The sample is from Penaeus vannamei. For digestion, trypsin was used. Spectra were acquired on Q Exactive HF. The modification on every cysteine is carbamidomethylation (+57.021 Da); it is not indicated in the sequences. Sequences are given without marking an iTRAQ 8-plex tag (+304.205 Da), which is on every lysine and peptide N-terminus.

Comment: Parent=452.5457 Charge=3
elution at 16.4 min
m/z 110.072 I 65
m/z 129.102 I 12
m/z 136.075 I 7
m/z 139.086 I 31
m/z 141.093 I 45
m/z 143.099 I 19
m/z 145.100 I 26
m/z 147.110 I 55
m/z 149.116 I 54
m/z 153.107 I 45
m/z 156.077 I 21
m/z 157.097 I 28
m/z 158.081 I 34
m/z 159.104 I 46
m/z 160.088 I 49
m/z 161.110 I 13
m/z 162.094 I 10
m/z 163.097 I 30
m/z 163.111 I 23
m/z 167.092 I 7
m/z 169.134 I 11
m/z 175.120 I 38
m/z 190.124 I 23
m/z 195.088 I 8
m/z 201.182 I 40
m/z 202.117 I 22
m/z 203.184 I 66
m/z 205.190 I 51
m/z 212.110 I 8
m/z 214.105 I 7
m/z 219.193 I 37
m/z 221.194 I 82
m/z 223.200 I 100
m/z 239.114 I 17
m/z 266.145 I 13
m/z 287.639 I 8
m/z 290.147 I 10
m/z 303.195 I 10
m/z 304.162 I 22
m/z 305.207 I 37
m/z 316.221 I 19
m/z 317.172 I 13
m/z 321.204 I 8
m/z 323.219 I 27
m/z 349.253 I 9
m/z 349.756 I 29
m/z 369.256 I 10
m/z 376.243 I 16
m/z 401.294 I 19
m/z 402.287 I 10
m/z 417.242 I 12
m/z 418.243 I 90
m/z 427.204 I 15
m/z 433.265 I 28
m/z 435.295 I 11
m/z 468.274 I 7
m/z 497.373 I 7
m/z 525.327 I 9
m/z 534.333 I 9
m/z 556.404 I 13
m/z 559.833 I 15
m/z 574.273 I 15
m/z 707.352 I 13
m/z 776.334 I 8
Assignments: 110.07 imm H; 175.12 y1; 433.27 b2; 376.24 b1; 427.20 y3; 574.27 y4; 290.15 y2; 287.64 y4++; 776.33 y6; 214.11 y3++
Possible sequences:
1. AGM(ox)SDFHDR | 0.75
Precursor neutral mass: 1354.615 Da